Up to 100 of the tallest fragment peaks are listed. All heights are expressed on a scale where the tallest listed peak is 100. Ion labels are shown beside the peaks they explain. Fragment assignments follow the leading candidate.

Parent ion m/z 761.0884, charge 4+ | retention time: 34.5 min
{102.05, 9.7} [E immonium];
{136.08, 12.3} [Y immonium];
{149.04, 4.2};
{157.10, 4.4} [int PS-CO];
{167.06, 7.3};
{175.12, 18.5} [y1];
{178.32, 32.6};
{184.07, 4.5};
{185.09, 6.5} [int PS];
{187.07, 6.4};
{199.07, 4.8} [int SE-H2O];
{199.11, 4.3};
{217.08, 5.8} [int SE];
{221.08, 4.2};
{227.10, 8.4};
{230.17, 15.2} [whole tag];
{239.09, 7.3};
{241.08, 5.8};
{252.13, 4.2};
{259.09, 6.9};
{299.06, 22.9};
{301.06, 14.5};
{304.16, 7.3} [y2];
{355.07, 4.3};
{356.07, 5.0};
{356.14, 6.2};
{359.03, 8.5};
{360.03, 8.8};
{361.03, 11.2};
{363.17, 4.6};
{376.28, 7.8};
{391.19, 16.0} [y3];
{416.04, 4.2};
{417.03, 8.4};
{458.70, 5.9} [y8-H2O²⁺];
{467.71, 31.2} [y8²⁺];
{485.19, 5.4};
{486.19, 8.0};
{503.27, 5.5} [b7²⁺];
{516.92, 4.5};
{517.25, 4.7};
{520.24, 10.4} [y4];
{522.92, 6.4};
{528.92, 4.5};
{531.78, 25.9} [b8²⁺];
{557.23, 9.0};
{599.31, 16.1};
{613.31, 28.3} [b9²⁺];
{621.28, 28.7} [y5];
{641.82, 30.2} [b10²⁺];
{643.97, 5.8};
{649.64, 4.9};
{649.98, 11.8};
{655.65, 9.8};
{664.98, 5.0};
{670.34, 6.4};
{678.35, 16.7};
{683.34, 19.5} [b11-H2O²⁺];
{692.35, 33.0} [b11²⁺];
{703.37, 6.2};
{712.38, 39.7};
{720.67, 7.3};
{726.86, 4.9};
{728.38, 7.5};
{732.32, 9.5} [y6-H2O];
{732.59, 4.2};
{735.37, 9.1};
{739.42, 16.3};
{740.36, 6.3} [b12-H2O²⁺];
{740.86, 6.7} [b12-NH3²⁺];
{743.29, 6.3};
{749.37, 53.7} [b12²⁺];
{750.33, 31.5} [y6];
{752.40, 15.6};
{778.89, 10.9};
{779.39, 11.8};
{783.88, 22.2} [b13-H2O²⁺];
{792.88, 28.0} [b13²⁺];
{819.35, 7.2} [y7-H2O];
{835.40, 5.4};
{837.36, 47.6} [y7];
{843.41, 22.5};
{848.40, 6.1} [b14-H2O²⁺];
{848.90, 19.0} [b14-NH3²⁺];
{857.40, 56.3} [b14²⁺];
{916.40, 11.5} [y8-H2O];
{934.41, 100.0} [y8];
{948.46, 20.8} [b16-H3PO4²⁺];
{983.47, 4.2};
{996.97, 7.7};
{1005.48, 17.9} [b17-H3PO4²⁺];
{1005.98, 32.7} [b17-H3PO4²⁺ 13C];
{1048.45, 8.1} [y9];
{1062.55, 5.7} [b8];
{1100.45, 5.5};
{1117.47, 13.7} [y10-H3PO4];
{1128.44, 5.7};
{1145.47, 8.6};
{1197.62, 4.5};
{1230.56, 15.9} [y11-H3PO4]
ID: (+229.16)-RGPNYTSGYGTNSELS(+79.97)NPSETESER 0.99
Chemical formula: C119[13C]4H191N35[15N]O52P
Cleavages seen: 17 of 24
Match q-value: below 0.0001
From protein: RNA-binding protein FXR1 (Fxr1, Q61584)
Residues: 420-444
Taxon: Mus musculus
Neutral mass: 3040.324 Da
Residues the ladder does not order: R1-S7, L15-S16

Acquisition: The sample comes from Mus musculus. Experimental condition: strain: C57BL/6J; material: quadriceps muscle; extract: TiO2 phosphopeptide enrichment (acetyl-lysine flow-through); sex: female; mixed groups: young, aged, aged + Corylin, pooled reference. For digestion, trypsin was used. Recorded on Orbitrap Fusion Lumos.